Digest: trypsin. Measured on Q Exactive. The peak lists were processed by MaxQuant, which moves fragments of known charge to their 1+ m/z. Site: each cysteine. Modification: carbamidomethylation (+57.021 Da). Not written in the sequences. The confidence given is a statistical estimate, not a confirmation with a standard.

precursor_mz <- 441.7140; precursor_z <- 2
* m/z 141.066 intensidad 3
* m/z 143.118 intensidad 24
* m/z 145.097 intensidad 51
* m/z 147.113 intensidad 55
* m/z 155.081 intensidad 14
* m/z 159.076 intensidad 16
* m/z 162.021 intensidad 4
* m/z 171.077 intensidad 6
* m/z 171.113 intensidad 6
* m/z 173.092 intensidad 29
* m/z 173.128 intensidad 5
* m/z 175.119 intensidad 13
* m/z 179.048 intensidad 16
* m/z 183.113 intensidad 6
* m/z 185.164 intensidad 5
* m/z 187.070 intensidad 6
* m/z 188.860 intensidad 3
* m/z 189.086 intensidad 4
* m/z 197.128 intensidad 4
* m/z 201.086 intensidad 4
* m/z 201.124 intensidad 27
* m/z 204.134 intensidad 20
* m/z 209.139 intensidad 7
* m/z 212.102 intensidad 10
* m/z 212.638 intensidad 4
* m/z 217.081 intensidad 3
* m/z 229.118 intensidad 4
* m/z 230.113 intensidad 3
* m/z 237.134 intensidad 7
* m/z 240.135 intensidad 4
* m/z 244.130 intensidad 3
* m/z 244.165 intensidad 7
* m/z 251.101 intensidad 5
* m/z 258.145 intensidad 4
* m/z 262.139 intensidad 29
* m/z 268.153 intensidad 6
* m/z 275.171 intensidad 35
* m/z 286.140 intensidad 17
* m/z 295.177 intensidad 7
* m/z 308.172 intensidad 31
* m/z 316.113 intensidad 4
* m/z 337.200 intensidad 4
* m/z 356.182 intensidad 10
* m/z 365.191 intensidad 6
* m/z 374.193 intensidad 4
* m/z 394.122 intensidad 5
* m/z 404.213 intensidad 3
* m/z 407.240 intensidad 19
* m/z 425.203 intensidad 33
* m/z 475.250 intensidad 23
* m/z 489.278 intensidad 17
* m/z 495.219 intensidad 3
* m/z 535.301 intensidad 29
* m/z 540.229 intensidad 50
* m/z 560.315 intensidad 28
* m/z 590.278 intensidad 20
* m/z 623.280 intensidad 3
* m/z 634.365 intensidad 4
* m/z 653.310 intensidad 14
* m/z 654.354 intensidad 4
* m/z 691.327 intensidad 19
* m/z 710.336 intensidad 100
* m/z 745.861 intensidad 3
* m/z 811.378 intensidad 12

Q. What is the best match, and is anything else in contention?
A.
* ATGIDYDK: 99%

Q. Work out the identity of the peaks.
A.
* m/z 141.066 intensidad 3 int(TG-H2O)
* m/z 143.118 intensidad 24 int(GI-CO)
* m/z 145.097 intensidad 51 a2
* m/z 147.113 intensidad 55 y1
* m/z 155.081 intensidad 14 b2-H2O
* m/z 159.076 intensidad 16 int(TG)
* m/z 162.021 intensidad 4 ?
* m/z 171.077 intensidad 6 ?
* m/z 171.113 intensidad 6 int(GI)
* m/z 173.092 intensidad 29 b2
* m/z 173.128 intensidad 5 ?
* m/z 175.119 intensidad 13 ?
* m/z 179.048 intensidad 16 ?
* m/z 183.113 intensidad 6 ?
* m/z 185.164 intensidad 5 ?
* m/z 187.070 intensidad 6 ?
* m/z 188.860 intensidad 3 ?
* m/z 189.086 intensidad 4 ?
* m/z 197.128 intensidad 4 ?
* m/z 201.086 intensidad 4 ?
* m/z 201.124 intensidad 27 int(ID-CO)
* m/z 204.134 intensidad 20 ?
* m/z 209.139 intensidad 7 ?
* m/z 212.102 intensidad 10 b3-H2O
* m/z 212.638 intensidad 4 ?
* m/z 217.081 intensidad 3 ?
* m/z 229.118 intensidad 4 int(ID)
* m/z 230.113 intensidad 3 b3
* m/z 237.134 intensidad 7 ?
* m/z 240.135 intensidad 4 ?
* m/z 244.130 intensidad 3 y2-H2O
* m/z 244.165 intensidad 7 ?
* m/z 251.101 intensidad 5 ?
* m/z 258.145 intensidad 4 ?
* m/z 262.139 intensidad 29 y2
* m/z 268.153 intensidad 6 ?
* m/z 275.171 intensidad 35 ?
* m/z 286.140 intensidad 17 int(GID)
* m/z 295.177 intensidad 7 ?
* m/z 308.172 intensidad 31 ?
* m/z 316.113 intensidad 4 ?
* m/z 337.200 intensidad 4 ?
* m/z 356.182 intensidad 10 ?
* m/z 365.191 intensidad 6 ?
* m/z 374.193 intensidad 4 ?
* m/z 394.122 intensidad 5 int(DYD)
* m/z 404.213 intensidad 3 ?
* m/z 407.240 intensidad 19 ?
* m/z 425.203 intensidad 33 y3
* m/z 475.250 intensidad 23 ?
* m/z 489.278 intensidad 17 ?
* m/z 495.219 intensidad 3 ?
* m/z 535.301 intensidad 29 ?
* m/z 540.229 intensidad 50 y4
* m/z 560.315 intensidad 28 ?
* m/z 590.278 intensidad 20 ?
* m/z 623.280 intensidad 3 ?
* m/z 634.365 intensidad 4 ?
* m/z 653.310 intensidad 14 y5
* m/z 654.354 intensidad 4 ?
* m/z 691.327 intensidad 19 ?
* m/z 710.336 intensidad 100 y6
* m/z 745.861 intensidad 3 ?
* m/z 811.378 intensidad 12 y7

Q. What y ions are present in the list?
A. y1, y2, y3, y4, y5, y6 and y7.

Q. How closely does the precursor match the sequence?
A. The deviation from the calculated m/z of 441.7138 is +0.4 ppm.